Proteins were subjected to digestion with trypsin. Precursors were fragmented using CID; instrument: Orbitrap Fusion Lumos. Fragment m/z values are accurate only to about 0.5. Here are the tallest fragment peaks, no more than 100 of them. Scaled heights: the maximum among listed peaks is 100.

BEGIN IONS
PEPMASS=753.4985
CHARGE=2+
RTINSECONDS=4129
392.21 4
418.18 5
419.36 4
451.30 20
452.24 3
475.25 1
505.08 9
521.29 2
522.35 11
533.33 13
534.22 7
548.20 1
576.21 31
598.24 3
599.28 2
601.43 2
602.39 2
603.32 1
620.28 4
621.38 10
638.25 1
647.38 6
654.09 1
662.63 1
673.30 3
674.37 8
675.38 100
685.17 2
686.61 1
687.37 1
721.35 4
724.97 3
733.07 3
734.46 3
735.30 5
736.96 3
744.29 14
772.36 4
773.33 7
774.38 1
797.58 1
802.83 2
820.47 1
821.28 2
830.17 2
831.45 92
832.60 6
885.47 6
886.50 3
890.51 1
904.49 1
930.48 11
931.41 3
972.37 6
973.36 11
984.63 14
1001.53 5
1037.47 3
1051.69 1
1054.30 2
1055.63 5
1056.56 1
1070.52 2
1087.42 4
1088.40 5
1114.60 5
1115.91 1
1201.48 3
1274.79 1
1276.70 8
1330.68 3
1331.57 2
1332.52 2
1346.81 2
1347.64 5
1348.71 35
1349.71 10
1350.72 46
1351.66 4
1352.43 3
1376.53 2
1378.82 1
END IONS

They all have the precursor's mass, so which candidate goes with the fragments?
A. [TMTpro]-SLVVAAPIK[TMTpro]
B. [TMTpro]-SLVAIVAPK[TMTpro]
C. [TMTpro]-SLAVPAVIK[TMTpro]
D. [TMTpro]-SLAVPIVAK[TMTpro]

D, which is [TMTpro]-SLAVPIVAK[TMTpro]. Matched b and y ions by option: 8 for A, 10 for B, 12 for C and 16 for D.

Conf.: secure
Fragment annotation: 675.38 [b4] | 831.45 [y5] | 576.21 [b3] | 451.30 [y1] | 744.29 [precursor-H2O^2] | 984.63 [b7] | 930.48 [y6] | 522.35 [y2] | 621.38 [y3] | 832.60 [y5+i] | 647.38 [a4] | 885.47 [b6] | 1055.63 [b8] | 1001.53 [y7] | 392.21 [b1] | 772.36 [b5] | 734.46 [y4] | 452.24 [y1+i] | 886.50 [b6+i] | 931.41 [y6+i] | 1056.56 [b8+i]